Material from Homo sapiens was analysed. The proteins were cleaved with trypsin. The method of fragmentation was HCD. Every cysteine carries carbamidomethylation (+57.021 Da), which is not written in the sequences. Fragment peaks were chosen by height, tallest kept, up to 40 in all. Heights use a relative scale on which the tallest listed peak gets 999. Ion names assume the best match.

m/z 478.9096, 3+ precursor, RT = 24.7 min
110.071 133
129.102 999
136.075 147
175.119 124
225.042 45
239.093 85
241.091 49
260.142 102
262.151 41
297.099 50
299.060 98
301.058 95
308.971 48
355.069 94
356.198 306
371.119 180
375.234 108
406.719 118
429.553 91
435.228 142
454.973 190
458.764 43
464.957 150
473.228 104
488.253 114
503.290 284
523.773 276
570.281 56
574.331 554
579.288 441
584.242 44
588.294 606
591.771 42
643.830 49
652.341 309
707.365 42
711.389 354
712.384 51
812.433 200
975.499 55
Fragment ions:
imm(H)	110.071
imm(Y)	136.075
y1+	175.119
b2+	260.142
y2+	262.151
y6++	356.198
y3+	375.234
y7++	406.719
y11+++	435.228
y8++	488.253
y4+	503.290
y9++	523.773
y5+	574.331
y10-H2O++	579.288
y10++	588.294
y11-NH3++	643.830
y11++	652.341
y6+	711.389
y7+	812.433
y8+	975.499
Best match: MKEAYTHAQISR [0.99]
Modifications: none; Elemental formula: C61H99N19O19S; Monoisotopic mass: 1433.7085 Da; Precursor mass error: -1.1 ppm; Share of listed intensity explained: 64%; Backbone bonds with an ion: 11 of 11; Source protein: Serine/threonine-protein kinase ATR (ATR, Q13535); Taxon: Homo sapiens; Order not fixed by the main ion series: none